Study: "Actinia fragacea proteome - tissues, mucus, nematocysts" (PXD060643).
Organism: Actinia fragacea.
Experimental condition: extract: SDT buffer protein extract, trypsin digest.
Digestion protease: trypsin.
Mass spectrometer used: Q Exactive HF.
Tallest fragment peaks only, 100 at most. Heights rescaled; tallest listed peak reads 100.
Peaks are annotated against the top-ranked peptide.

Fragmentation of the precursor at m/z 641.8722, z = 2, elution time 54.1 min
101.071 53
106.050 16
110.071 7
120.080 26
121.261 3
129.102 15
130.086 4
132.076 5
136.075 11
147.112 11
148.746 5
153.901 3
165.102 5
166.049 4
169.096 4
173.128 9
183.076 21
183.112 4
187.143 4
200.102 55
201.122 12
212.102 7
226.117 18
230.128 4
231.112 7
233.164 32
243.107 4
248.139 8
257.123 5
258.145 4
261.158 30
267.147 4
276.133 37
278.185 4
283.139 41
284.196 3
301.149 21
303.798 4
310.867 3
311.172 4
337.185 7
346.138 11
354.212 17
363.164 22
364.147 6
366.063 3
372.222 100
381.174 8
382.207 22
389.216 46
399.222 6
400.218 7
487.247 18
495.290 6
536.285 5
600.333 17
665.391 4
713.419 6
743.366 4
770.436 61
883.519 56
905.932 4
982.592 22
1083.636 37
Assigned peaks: 147.112 [y1]; 372.222 [y3]; 487.247 [y4]; 600.333 [y5]; 713.419 [y6]; 770.436 [y7]; 883.519 [y8]; 982.592 [y9]; 1083.636 [y10]; 200.102 [b2]; 301.149 [b3]; 400.218 [b4]; 129.102 [y1-H2O]; 130.086 [y1-NH3]; 258.145 [y2-NH3]; 354.212 [y3-H2O]; 183.076 [b2-NH3]; 283.139 [b3-H2O]; 382.207 [b4-H2O]; 495.290 [b5-H2O]; 665.391 [b7-H2O]; 173.128 [int TV-CO]; 183.112 [int TV-H2O]; 201.122 [int TV]; 226.117 [int PQ]; 284.196 [int LGL]; 399.222 [int GLID]; 101.071 [imm. Q]
Ranked matches:
1. AQTVLGLIDPQK	secure
Elemental formula: C57H99N15O18 | Calculated monoisotopic mass: 1281.7293 Da | Error: +0.5 ppm | Precursor neutral mass: 1281.730 Da